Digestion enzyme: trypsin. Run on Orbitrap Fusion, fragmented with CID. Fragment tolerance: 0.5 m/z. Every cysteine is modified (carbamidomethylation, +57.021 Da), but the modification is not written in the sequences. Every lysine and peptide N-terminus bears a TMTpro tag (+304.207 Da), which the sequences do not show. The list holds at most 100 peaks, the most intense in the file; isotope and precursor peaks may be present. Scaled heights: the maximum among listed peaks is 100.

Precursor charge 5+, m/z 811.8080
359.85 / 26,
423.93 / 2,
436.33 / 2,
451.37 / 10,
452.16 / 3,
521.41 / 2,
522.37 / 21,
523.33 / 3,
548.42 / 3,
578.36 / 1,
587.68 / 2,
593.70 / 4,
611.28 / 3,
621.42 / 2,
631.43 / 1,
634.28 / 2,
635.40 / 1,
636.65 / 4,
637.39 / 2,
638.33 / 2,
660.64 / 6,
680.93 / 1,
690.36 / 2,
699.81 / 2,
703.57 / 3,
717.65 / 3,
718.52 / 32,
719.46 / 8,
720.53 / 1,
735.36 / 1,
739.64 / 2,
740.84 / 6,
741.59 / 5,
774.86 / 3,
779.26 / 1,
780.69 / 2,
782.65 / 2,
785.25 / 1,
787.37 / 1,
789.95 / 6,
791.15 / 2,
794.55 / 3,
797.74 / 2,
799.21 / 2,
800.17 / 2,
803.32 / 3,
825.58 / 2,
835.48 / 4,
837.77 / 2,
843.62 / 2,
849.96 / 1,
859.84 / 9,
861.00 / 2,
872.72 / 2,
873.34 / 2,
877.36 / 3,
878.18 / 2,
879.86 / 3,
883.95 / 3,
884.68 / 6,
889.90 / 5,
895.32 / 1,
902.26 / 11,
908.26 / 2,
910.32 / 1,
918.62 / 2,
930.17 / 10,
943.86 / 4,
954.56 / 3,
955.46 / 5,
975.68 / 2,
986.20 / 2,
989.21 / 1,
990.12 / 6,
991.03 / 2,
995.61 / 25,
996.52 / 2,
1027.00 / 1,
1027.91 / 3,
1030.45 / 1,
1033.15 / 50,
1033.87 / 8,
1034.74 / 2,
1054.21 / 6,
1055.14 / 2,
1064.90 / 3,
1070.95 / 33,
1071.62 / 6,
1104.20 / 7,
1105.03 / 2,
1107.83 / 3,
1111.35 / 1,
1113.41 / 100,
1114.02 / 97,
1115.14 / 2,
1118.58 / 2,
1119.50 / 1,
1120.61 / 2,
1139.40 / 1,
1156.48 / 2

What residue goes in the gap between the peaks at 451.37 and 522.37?
The separation is 71.00, consistent with alanine (A) at residue mass 71.04.

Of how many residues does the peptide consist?
32 residues long.

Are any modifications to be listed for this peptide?
No, none.

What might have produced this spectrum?
* LEGADHSCTMGDAEEAQIDDEAHPVLLQPVAK 98%

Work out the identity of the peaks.
359.85 y4²⁺, 451.37 y1, 522.37 y2, 523.33 y2 M+1, 621.42 y3, 718.52 y4, 719.46 y4 M+1, 930.17 b23³⁺, 990.12 b16²⁺, 1033.15 b26³⁺, 1070.95 b27³⁺, 1113.41 b28³⁺

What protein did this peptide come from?
A-kinase anchor protein 13 (AKAP13, Q12802), residues 1162 to 1193.